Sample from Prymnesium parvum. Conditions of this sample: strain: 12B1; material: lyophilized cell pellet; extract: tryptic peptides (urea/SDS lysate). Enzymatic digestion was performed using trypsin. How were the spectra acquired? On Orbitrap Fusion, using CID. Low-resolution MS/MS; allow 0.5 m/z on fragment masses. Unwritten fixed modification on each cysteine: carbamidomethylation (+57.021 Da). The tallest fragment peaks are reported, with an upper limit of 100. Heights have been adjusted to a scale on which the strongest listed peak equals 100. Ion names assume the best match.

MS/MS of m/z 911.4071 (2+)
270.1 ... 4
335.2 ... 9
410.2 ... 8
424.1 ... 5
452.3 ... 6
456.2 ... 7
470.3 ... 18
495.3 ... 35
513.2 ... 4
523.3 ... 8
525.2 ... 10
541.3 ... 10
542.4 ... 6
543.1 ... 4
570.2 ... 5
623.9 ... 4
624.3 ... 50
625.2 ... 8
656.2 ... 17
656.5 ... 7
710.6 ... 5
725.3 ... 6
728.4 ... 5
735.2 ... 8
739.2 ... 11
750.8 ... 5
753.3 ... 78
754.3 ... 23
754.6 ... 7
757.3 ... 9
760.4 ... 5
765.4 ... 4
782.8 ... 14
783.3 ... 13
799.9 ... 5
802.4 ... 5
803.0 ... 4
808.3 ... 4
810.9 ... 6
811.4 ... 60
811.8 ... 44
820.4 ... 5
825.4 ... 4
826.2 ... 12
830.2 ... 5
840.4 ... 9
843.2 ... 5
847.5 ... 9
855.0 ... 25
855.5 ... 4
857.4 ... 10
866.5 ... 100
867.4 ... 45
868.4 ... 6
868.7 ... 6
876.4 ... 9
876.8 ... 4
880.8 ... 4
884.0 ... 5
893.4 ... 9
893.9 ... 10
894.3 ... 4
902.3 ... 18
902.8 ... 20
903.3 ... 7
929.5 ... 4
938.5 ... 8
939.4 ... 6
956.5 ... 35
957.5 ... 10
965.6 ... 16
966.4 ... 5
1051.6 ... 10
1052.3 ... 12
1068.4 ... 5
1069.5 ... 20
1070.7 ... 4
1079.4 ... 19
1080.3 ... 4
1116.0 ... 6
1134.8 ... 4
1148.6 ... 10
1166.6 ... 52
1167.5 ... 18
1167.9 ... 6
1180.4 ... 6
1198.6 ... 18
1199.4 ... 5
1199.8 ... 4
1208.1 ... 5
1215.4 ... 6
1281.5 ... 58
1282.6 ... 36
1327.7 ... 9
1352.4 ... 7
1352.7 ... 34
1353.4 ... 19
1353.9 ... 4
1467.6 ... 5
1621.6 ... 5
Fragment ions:
- y3, 335.2
- b5-H2O, 452.3
- b5, 470.3
- y4, 495.3
- b6-H2O, 523.3
- b6, 541.3
- y5, 624.3
- y5 isotope, 625.2
- b7, 656.2
- b8-H2O, 725.3
- y6-H2O, 735.2
- y6, 753.3
- y6 isotope, 754.3
- y14++, 782.8
- y15++, 811.4
- b9-NH3, 840.4
- y16++, 855.0
- b9, 857.4
- y7, 866.5
- y7 isotope, 867.4
- prec-H2O++, 902.3
- b10-H2O, 938.5
- b10, 956.5
- b10 isotope, 957.5
- y8, 965.6
- b11-H2O, 1051.6
- b11, 1069.5
- y9, 1079.4
- y9 isotope, 1080.3
- y10-H2O, 1148.6
- y10, 1166.6
- y10 isotope, 1167.5
- b12, 1198.6
- b12 isotope, 1199.4
- y11, 1281.5
- y11 isotope, 1282.6
- b13, 1327.7
- y12, 1352.7
- y13, 1467.6
Ranking: {"ISGPDADSNVIEECTSK": "firm, 99%"}
Formula: C73H120N20O32S
Theoretical neutral mass: 1820.8098 Da
Precursor error: -5.6 ppm
Share of listed intensity explained: 68%
Cleavages seen: 14 of 16
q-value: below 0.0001
Protein: Uncharacterized protein (AB1Y20_001363, A0AB34KCC6)
Protein positions: 94-110
Observed mass: 1820.800 Da
Order not fixed by the main ion series: T15-K17